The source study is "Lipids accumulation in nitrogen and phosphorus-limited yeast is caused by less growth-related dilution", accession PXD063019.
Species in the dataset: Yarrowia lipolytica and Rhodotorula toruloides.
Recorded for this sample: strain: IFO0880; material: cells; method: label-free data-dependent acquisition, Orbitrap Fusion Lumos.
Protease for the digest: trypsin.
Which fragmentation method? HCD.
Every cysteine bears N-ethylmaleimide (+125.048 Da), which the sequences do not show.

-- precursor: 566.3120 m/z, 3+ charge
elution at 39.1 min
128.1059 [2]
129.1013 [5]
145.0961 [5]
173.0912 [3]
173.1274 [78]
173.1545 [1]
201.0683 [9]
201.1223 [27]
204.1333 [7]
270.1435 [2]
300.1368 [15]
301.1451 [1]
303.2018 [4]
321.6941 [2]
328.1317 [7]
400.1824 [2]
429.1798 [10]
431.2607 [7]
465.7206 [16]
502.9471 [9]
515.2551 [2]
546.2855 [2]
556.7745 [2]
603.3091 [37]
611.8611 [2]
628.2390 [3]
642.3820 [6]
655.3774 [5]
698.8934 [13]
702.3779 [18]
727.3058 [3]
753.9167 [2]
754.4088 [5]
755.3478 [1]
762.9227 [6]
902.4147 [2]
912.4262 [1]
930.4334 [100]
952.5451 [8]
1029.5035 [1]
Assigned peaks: [(204.1333, "y2"), (642.3820, "y6"), (321.6941, "y6²⁺"), (952.5451, "y9"), (611.8611, "y12²⁺"), (655.3774, "y13²⁺"), (698.8934, "y14²⁺"), (762.9227, "y15²⁺"), (173.0912, "b2"), (129.1013, "y1-H2O"), (753.9167, "y15-H2O²⁺"), (754.4088, "y15-NH3²⁺"), (145.0961, "a2")]
Interpretation: TAQSSAAKPNVPVELGK, 0.90
Mods: none | Calculated mass: 1695.9155 Da | Matched intensity: 16% | Bond coverage: 7 of 16 | Neutral mass: 1695.914 Da | Order taken from the database: T1-A2, A6-K8, P9-V11, P12-L15, G16-K17
Probably co-isolated: TVCVGDGAVGK, charge 2, m/z 565.78; its peaks: b2 201.1223, y3 303.2018, b3 429.1798, y5 431.2607, y6 546.2855, y7 603.3091, y8 702.3779, y9 930.4334, y10 1029.5035